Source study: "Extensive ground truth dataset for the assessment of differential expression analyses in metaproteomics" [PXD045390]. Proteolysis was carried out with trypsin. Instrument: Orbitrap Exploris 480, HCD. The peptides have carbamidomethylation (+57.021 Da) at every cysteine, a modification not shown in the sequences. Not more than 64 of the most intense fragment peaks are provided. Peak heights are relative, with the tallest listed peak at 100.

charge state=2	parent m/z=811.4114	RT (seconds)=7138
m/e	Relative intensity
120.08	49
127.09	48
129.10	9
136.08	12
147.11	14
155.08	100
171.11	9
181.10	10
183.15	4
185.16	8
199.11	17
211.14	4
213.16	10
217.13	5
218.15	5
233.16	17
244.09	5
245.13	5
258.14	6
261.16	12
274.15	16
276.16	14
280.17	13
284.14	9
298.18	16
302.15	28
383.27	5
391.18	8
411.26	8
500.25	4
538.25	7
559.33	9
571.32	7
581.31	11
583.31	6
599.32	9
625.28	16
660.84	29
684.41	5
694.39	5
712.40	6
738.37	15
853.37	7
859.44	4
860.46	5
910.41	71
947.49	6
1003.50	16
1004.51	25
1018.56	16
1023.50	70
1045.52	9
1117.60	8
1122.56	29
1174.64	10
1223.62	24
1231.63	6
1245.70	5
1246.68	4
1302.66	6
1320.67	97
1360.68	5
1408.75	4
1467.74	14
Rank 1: GPFPTVLGDISFDEK, probability 99%
Theoretical neutral mass: 1620.8035 Da
Precursor error: +2.9 ppm
Bond coverage: 12 of 14
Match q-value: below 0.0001
Order taken from the database: G1-P2, G8-D9
Peak annotations: 120.08: F immonium, 127.09: a2, 129.10: y1-H2O, 147.11: y1, 155.08: b2, 171.11: internal LG, 181.10: internal PT-H2O, 185.16: internal VL-CO, 199.11: internal PT, 213.16: internal VL, 258.14: y2-H2O, 274.15: a3, 276.16: y2, 280.17: internal PTV-H2O, 284.14: b3-H2O, 298.18: internal PTV, 302.15: b3, 391.18: y3, 411.26: internal PTVL, 500.25: b5, 538.25: y4, 571.32: a6, 581.31: b6-H2O, 583.31: internal PTVLGD, 599.32: b6, 625.28: y5, 660.84: y12^2, 694.39: b7-H2O, 712.40: b7, 738.37: y6, 910.41: y8, 1023.50: y9, 1122.56: y10, 1223.62: y11, 1231.63: b12, 1302.66: y12-H2O, 1320.67: y12, 1467.74: y13